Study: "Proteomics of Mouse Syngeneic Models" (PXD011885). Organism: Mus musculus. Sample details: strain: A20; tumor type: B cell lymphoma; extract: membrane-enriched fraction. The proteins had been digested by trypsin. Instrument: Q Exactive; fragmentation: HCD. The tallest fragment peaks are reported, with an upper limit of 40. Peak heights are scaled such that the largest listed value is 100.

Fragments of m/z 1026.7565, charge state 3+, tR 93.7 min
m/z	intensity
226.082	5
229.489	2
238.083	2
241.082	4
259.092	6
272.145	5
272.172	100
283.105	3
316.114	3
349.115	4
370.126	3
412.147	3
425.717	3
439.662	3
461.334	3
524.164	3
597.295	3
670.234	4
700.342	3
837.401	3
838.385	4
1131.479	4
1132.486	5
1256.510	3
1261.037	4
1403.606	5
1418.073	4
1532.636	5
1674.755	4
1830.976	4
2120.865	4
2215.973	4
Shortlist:
#1 ENGEEEEEEEAEFGEEDLFHQQGDPR | 60%
Neutral mass: 3077.248 Da
Peak labels:
226.082	5	b2-H2O
229.489	2	n/a
238.083	2	n/a
241.082	4	EE-H2O internal
259.092	6	EE internal
272.145	5	n/a
272.172	100	y2
283.105	3	b3-H2O
316.114	3	GEE internal
349.115	4	n/a
370.126	3	n/a
412.147	3	b4-H2O
425.717	3	n/a
439.662	3	n/a
461.334	3	n/a
524.164	3	n/a
597.295	3	n/a
670.234	4	b6-H2O
700.342	3	y6
837.401	3	y7
838.385	4	n/a
1131.479	4	y19^2
1132.486	5	n/a
1256.510	3	n/a
1261.037	4	n/a
1403.606	5	n/a
1418.073	4	y24^2
1532.636	5	n/a
1674.755	4	y14
1830.976	4	n/a
2120.865	4	n/a
2215.973	4	n/a